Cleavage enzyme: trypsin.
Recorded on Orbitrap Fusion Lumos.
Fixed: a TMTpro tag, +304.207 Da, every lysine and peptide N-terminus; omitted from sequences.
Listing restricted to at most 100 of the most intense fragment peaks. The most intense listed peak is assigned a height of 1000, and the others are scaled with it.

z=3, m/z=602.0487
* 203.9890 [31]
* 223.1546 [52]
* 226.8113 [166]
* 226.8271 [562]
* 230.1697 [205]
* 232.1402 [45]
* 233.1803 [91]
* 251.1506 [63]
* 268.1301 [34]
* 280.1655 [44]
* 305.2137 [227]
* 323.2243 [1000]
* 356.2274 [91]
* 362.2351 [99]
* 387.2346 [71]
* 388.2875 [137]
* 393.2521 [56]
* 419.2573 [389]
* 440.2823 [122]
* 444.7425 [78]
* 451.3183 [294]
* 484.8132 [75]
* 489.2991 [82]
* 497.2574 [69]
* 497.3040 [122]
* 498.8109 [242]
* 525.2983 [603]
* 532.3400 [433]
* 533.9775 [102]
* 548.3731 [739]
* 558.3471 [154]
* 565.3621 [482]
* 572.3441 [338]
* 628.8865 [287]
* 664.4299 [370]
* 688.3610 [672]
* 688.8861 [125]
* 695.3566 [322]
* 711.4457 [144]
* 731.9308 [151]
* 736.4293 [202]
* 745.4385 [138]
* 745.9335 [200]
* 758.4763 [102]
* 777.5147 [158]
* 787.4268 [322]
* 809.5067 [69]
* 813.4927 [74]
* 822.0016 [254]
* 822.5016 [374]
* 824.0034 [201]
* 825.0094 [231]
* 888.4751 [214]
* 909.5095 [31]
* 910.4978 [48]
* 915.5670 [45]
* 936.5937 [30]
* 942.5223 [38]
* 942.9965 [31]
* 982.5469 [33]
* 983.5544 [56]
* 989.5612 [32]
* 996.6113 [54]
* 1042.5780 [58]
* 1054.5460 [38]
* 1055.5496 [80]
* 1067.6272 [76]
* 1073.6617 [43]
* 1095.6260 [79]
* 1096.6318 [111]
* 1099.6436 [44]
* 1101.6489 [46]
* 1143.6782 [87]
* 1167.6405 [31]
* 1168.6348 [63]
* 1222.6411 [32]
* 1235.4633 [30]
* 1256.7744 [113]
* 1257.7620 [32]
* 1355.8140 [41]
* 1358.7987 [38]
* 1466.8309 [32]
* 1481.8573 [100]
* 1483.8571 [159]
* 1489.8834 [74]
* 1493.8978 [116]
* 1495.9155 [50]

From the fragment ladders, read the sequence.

Precursor m/z 602.0487 at 3+ works out to 1803.124 Da neutral mass.

y-ion ladder, read starting at the C-terminus, from H2O plus a proton (19.018):
y1 451.3183: +432.3005 = K(+304.21)
y2 548.3731: +97.0548 = P
y 936.5937: +388.2206 = an open gap
y 1067.6272: +131.0335 = M
Last y ion to MH+: 736.50 = K(+304.21) with the terminal +304.21

b ladder (N-terminus first), start = proton (1.007):
b 996.6113: +995.6040 = an open gap
b 1143.6782: +147.0669 = F
b 1256.7744: +113.0962 = L/I
Interval from the last b ion to the full peptide (MH+ less H2O): 529.35 = a gap that could be K(+304.21) + P

Joining the ladders at b 996.6113 and y 936.5937: 128.07 = Q

The matched sequence, KMQFLPK, has a theoretical mass of 1803.126 Da. Note that the steps do not separate L from I.

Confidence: fairly confident
Fragment matches:
451.32 y1
548.37 y2
936.59 y5
1067.63 y6
996.61 b3
498.81 b3²⁺
1143.68 b4
572.34 b4²⁺
1256.77 b5
628.89 b5²⁺
305.21 intact tag